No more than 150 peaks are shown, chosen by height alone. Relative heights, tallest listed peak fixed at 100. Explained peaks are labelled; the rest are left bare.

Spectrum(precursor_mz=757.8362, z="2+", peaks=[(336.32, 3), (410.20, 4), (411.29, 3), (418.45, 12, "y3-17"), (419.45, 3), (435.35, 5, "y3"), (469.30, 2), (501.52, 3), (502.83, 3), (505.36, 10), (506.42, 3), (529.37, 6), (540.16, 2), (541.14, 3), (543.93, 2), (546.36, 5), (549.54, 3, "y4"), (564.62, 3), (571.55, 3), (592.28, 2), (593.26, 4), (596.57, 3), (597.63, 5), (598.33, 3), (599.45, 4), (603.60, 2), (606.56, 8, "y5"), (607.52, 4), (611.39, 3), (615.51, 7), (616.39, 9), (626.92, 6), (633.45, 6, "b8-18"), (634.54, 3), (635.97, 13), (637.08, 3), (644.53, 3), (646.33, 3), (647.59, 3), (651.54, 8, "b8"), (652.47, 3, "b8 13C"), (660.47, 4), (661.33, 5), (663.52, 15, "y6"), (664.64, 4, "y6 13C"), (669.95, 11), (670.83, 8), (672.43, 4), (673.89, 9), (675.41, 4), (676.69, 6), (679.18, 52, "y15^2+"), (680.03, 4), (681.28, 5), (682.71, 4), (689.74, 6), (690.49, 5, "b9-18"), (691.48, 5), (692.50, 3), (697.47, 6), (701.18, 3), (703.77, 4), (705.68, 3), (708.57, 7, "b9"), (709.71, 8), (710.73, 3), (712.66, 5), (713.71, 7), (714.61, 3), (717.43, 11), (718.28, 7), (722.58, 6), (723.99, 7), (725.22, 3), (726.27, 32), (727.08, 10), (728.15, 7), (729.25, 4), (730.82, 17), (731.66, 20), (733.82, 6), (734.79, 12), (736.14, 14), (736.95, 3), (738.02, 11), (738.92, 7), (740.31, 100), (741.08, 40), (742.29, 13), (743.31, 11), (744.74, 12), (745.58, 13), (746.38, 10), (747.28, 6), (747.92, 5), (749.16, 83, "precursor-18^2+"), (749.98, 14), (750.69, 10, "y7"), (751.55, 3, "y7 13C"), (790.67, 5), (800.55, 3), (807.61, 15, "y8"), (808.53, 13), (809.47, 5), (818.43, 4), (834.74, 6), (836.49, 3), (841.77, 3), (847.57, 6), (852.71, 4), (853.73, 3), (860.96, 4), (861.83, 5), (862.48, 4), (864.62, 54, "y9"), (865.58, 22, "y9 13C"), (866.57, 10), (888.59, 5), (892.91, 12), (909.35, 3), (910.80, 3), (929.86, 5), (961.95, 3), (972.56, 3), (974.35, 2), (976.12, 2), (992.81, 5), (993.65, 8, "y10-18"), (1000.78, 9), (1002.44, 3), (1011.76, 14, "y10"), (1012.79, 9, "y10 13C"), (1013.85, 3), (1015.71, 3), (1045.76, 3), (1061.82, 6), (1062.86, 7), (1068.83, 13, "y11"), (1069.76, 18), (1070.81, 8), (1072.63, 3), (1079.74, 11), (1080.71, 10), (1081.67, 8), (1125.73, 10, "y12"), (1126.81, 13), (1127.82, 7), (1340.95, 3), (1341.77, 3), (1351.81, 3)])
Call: ASSGSGGFGGSGGNM(+15.99)LR
Match probability: 0.99
Could also be: nothing close
Modifications: oxidation on M15 | Monoisotopic mass: 1513.6580 Da | Precursor error: -0.1 ppm | Bond coverage: 11 of 16 | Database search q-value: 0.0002 | Neutral mass: 1513.658 Da

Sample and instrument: The analysed material came from Selaginella moellendorffii. Sample details: run type: fraction series; material: green tissue; extract: native protein extract, size exclusion chromatography; fraction: SEC fraction 23. Enzymatic digestion was performed using trypsin. Run on Orbitrap Fusion Lumos. Expect fragment mass errors of up to 0.5 m/z.